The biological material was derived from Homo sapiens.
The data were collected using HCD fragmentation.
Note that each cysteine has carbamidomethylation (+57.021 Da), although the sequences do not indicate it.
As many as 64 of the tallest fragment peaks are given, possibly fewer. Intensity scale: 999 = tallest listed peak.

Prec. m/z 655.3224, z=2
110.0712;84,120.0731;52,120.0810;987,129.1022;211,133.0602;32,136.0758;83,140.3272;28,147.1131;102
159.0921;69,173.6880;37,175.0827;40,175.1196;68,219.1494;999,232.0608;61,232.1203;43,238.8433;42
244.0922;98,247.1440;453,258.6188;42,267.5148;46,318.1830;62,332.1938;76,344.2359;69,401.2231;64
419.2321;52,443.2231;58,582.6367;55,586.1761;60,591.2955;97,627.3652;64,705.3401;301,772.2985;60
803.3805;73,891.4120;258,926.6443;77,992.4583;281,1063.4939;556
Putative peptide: FVATWNMQGQK
Confidence: 0.99
Mods: none
Error: +1.3 ppm
Cleavages seen: 7 of 10
Source protein: Phosphatidylinositol polyphosphate 5-phosphatase type IV (INPP5E, Q9NRR6)
Precursor neutral mass: 1308.630 Da
Residues the ladder does not order: F1-V2, M7-Q8, G9-Q10
Assignments: 147.1131 [y1+], 332.1938 [y3+], 591.2955 [y5+], 705.3401 [y6+], 891.4120 [y7+], 992.4583 [y8+], 1063.4939 [y9+], 247.1440 [b2+], 318.1830 [b3+], 419.2321 [b4+], 129.1022 [y1-H2O+], 443.2231 [y4-NH3+], 401.2231 [b4-H2O+], 219.1494 [a2+], 120.0810 [imm. F], 159.0921 [imm. W]